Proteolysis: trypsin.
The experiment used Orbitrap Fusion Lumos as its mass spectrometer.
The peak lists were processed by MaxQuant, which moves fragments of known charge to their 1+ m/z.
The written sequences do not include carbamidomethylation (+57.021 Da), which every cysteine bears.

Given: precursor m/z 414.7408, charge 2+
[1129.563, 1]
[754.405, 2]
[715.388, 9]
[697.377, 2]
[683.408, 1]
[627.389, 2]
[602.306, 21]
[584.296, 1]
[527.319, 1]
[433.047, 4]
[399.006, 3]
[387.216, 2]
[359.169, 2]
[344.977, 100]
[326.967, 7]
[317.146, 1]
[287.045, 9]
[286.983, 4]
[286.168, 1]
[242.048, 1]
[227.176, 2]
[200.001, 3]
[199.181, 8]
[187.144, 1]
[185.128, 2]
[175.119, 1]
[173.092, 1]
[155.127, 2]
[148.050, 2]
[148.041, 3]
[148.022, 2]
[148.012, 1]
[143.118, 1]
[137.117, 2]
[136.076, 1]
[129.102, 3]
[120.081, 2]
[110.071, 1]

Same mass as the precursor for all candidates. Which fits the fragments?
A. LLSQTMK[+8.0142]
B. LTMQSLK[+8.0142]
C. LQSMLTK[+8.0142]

Answer: A
The counts of b and y ions that match are 6 for A, 2 for B and 2 for C.

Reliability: very high
Matched peaks:
y(1)-H2O: 137.117
y(1): 155.127
a(2): 199.181
b(2): 227.176
y(2): 286.168
internal SQT: 317.146
y(3): 387.216
y(5)-H2O: 584.296
y(5): 602.306
y(6)-H2O: 697.377
y(6): 715.388